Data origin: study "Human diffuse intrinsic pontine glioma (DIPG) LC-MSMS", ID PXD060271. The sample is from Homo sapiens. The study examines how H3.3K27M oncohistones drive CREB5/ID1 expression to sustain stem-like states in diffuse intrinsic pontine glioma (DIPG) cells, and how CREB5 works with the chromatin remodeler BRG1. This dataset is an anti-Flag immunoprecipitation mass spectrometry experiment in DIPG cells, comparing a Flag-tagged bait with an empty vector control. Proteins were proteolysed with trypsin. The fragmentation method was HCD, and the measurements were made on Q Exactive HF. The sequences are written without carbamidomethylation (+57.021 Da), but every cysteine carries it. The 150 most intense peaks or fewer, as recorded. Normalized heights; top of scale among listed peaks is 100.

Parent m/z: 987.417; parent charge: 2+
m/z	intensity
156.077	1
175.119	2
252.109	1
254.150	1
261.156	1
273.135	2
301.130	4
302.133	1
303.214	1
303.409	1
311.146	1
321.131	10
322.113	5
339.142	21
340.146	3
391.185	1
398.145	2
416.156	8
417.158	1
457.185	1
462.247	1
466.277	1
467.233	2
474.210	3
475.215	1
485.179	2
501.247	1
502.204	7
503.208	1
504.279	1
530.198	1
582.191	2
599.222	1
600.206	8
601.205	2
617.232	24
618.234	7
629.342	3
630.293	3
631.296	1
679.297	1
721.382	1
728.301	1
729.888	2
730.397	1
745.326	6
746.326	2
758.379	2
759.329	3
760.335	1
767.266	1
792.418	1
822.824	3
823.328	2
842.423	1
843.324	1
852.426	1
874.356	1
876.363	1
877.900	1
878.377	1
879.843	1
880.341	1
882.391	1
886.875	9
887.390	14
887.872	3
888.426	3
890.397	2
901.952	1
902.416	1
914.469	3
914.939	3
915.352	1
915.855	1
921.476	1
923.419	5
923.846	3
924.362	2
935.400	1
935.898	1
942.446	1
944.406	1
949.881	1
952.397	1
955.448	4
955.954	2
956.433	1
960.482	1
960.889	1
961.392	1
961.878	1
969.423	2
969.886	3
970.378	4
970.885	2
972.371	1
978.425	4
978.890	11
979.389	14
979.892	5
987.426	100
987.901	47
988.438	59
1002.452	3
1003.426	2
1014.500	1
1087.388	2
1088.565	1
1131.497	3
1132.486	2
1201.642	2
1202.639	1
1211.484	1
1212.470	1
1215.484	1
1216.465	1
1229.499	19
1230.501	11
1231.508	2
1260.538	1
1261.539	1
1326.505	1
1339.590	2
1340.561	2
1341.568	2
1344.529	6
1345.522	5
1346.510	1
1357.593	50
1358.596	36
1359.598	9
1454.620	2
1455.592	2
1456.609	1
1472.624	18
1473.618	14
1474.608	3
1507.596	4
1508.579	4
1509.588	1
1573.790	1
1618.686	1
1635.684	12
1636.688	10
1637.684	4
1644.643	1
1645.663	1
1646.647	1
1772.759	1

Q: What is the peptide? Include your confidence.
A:
* SNHYDPEEDEEYYRK (confidence 0.99)

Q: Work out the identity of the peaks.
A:
int(NH)	252.109
int(HY-CO)	273.135
int(HY)	301.130
int(HY) 13C	302.133
y2	303.214
a3	311.146
b3-H2O	321.131
b3-NH3	322.113
b3	339.142
b3 13C	340.146
int(HYD)	416.156
int(HYD) 13C	417.158
y3	466.277
a4	474.210
a4 13C	475.215
b4-NH3	485.179
b4	502.204
b4 13C	503.208
int(NHYD)	530.198
b5-H2O	599.222
b5-NH3	600.206
b5-NH3 13C	601.205
b5	617.232
b5 13C	618.234
y4	629.342
y10²⁺	679.297
y11-NH3²⁺	728.301
y5	758.379
b7	843.324
y13²⁺	886.875
b8	972.371
parent-NH3²⁺	978.890
parent-NH3²⁺ 13C	979.389
parent-NH3²⁺ 13C2	979.892
y7	1002.452
b9	1087.388
y8	1131.497
y9	1260.538
y9 13C	1261.539
y10-H2O	1339.590
y10-NH3	1340.561
y10-NH3 13C	1341.568
y10	1357.593
y10 13C	1358.596
y10 13C2	1359.598
y11-H2O	1454.620
y11-NH3	1455.592
y11	1472.624
y11 13C	1473.618
y12	1635.684
y12 13C	1636.688
y12 13C2	1637.684

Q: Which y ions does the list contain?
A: y2, y3, y4, y5, y7, y8, y9, y10, y11, y12 and y13.